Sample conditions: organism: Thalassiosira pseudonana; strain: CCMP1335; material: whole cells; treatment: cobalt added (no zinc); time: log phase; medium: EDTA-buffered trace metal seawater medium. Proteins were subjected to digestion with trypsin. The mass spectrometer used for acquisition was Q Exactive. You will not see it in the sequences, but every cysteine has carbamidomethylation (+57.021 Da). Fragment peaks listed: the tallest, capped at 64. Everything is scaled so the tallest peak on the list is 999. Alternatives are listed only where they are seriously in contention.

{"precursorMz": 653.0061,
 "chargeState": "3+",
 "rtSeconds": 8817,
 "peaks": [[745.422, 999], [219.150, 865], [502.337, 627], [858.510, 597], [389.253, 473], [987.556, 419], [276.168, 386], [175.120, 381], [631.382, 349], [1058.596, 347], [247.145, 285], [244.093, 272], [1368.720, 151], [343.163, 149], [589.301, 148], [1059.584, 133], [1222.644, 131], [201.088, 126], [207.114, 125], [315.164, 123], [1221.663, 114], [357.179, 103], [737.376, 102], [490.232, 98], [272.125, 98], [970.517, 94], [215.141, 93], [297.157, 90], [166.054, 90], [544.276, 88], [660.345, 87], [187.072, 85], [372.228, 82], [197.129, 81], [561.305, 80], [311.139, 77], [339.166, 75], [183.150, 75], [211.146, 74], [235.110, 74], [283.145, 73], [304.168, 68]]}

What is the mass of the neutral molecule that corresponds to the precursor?
From (m/z − 1.00728) × 3 we get 1955.996 Da.

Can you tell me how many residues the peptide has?
Length: 17 residues.

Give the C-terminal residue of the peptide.
R, arginine.

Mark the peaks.
175.120 y(1), 276.168 y(2), 389.253 y(3), 502.337 y(4), 631.382 y(5), 745.422 y(6), 858.510 y(7), 987.556 y(8), 1058.596 y(9), 1221.663 y(10), 1368.720 y(11), 247.145 b(2), 490.232 b(5), 589.301 b(6), 372.228 y(3)-NH3, 970.517 y(8)-NH3, 219.150 a(2), 561.305 a(6), 187.072 internal AD, 197.129 internal LT-H2O, 201.088 internal AE, 207.114 internal YA-CO, 215.141 internal LT, 235.110 internal YA, 244.093 internal NE, 272.125 internal DGV, 283.145 internal FY-CO, 304.168 internal GVF, 311.139 internal FY, 339.166 internal ELN-H2O, 343.163 internal VADG, 357.179 internal ELN

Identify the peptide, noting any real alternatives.
FVADGVFYAELNELLTR
Certainty: very strong

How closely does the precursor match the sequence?
A theoretical m/z of 653.0070 puts the error at -1.4 ppm.

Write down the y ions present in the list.
y1, y2, y3, y4, y5, y6, y7, y8, y9, y10 and y11.

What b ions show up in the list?
b2, b5 and b6.